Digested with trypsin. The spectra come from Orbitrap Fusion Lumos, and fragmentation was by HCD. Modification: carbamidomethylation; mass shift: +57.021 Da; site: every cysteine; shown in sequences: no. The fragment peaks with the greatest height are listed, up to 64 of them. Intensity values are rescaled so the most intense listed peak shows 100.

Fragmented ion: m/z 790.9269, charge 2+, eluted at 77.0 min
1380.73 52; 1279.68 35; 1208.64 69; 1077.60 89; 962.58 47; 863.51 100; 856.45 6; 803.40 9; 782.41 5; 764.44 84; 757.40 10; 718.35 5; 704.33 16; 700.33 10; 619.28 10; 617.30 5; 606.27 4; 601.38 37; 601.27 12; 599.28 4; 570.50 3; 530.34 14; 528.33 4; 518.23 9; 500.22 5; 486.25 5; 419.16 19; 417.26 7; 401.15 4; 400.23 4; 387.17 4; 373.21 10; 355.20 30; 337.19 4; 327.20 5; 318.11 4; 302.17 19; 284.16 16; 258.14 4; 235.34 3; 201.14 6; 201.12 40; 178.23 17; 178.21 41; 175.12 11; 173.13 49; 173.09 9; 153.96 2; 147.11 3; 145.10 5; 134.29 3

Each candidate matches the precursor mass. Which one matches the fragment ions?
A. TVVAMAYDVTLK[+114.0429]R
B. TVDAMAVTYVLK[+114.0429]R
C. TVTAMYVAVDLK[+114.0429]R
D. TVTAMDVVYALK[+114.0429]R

Best fit: D
b and y ions matched to peaks: 5 for A, 6 for B, 10 for C and 15 for D.

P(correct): 99%
Annotation: y1 +R (175.12), y2 +K[+114.0429] (417.26), y3 +L (530.34), y4 +A (601.38), y5 +Y (764.44), y6 +V (863.51), y7 +V (962.58), y8 +D (1077.60), y9 +M (1208.64), y10 +A (1279.68), y11 +T (1380.73), b2 +TV (201.12), b3 +T (302.17), b4 +A (373.21), b6 +MD (619.28), y2-NH3 (400.23), b3-H2O (284.16), b4-H2O (355.20), b6-H2O (601.27), b7-H2O (700.33), a2 (173.13), precursor-NH3(2+) (782.41), int(TA-CO) (145.10), int(TA) (173.09), int(AMD) (318.11), int(TAMD) (419.16)